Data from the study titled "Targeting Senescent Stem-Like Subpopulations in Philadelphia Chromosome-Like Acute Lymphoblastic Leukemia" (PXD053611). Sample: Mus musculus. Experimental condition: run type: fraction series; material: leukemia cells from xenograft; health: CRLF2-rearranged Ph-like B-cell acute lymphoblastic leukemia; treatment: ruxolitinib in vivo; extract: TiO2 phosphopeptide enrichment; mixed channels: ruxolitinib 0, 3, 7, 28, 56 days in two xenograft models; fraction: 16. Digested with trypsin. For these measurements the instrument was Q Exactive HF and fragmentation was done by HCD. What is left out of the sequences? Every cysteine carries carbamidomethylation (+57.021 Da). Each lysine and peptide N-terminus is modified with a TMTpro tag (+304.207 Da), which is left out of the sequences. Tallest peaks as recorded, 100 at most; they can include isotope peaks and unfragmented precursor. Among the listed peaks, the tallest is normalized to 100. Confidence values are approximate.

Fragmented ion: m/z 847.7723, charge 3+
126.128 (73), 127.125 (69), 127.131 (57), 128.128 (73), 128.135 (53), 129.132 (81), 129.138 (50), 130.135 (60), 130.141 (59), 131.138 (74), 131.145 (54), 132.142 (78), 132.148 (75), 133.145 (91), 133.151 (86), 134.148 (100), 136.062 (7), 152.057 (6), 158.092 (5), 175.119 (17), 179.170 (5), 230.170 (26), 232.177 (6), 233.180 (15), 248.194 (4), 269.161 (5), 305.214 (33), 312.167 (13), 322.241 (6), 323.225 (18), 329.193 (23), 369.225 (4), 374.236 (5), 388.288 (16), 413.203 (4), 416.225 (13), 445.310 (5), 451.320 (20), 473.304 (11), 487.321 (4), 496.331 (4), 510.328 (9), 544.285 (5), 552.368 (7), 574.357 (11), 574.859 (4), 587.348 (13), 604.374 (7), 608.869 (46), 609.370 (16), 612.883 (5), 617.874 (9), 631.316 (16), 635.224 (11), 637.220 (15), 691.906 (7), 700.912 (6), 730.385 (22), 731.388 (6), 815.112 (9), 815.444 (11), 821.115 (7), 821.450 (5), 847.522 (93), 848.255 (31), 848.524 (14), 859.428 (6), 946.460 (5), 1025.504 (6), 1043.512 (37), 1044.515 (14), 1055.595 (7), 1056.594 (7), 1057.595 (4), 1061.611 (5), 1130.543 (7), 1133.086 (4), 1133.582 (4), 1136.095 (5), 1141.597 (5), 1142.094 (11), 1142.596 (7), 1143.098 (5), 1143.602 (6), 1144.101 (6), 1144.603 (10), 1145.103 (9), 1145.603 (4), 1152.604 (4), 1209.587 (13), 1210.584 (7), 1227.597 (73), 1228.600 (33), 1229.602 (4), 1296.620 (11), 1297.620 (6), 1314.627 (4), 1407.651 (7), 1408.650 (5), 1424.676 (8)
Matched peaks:
m/z 175.12: y1
m/z 329.19: y3
m/z 416.23: y4
m/z 544.29: y5
m/z 631.32: y6
m/z 730.39: y7
m/z 859.43: y8
m/z 946.46: y9
m/z 1043.51: y10
m/z 1130.54: y11
m/z 1227.60: y12
m/z 473.30: b2
m/z 587.35: b3
m/z 510.33: b4 2+
m/z 574.36: b5 2+
m/z 158.09: y1-NH3
m/z 312.17: y3-NH3
m/z 1025.50: y10-H2O
m/z 1209.59: y12-H2O
m/z 1296.62: y13-H3PO4
m/z 1424.68: y14-H3PO4
m/z 608.87: b6-H3PO4 2+
m/z 700.91: b8-H3PO4 2+
m/z 445.31: a2
m/z 815.11: precursor-H3PO4 3+
m/z 413.20: int PSEV
m/z 305.21: cleaved tag
m/z 126.13: reporter
m/z 127.13: reporter
m/z 127.13: reporter
m/z 128.13: reporter
m/z 128.14: reporter
m/z 129.13: reporter
m/z 129.14: reporter
m/z 130.14: reporter
m/z 130.14: reporter
m/z 131.14: reporter
m/z 131.15: reporter
m/z 132.14: reporter
m/z 132.15: reporter
m/z 133.15: reporter
m/z 133.15: reporter
m/z 134.15: reporter
m/z 574.86: b5 2+ M+1
m/z 609.37: b6-H3PO4 2+ M+1
m/z 731.39: y7 M+1
m/z 815.44: precursor-H3PO4 3+ M+1
m/z 1044.52: y10 M+1
m/z 1210.58: y12-H2O M+1
m/z 1228.60: y12 M+1
m/z 1229.60: y12 M+2
m/z 1297.62: y13-H3PO4 M+1
Shortlist: {"PANKQS(+79.97)PSPSEVSQSPGR": "99%"}
Mods: phosphorylation on S6 | Calculated monoisotopic mass: 2540.2881 Da | Cleavages seen: 15 of 17 | Organism: Mus musculus | Precursor neutral mass: 2540.295 Da | Residues whose order the peaks leave open: P1-A2, P16-G17